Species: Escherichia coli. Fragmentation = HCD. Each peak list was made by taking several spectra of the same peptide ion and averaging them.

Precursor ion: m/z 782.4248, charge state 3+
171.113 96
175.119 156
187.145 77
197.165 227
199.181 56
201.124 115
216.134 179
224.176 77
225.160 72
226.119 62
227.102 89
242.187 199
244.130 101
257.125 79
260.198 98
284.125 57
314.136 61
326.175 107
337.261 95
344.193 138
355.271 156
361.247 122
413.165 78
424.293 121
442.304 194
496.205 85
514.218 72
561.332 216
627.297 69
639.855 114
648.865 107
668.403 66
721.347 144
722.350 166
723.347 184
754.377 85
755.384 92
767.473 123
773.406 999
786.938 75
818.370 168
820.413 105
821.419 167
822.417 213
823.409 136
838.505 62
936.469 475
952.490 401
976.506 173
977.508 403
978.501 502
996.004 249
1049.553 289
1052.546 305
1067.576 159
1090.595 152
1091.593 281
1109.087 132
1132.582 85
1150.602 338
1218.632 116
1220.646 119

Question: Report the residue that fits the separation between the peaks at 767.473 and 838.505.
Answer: Here the gap is 71.032, a match for alanine (A) with its residue mass of 71.037.

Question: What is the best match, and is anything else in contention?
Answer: {"KLLSPEVANDKTLYPDAETIK": "high, 99%"}

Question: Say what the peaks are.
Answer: 773.41 = y(7), 936.47 = y(8), 952.49 = y(17)^2, 1150.60 = y(10), 1052.55 = y(19)^2, 1049.55 = y(9), 996.00 = y(18)^2, 561.33 = y(5), 242.19 = b(2), 442.30 = b(4), 216.13 = int DK-CO, 1067.58 = b(10), 355.27 = b(3), 1109.09 = y(20)^2, 767.47 = b(7), 361.25 = y(3), 424.29 = b(4)-H2O, 201.12 = int LS, 639.86 = y(11)^2, 326.18 = int PEV, 648.87 = b(12)^2, 244.13 = int DK, 260.20 = y(2), 171.11 = int VA, 337.26 = b(3)-H2O, 227.10 = int PE, 1132.58 = y(10)-H2O, 413.17 = int PDAE, 224.18 = b(2)-H2O, 786.94 = b(14)^2, 514.22 = int PDAET, 225.16 = b(2)-NH3, 627.30 = int PDAETI, 668.40 = b(6), 838.51 = b(8), 314.14 = int SPE, 284.13 = int PDA

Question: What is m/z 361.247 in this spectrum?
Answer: The ion at m/z 361.247 is y(3), corresponding to the last 3 residues (TIK), charge 1+.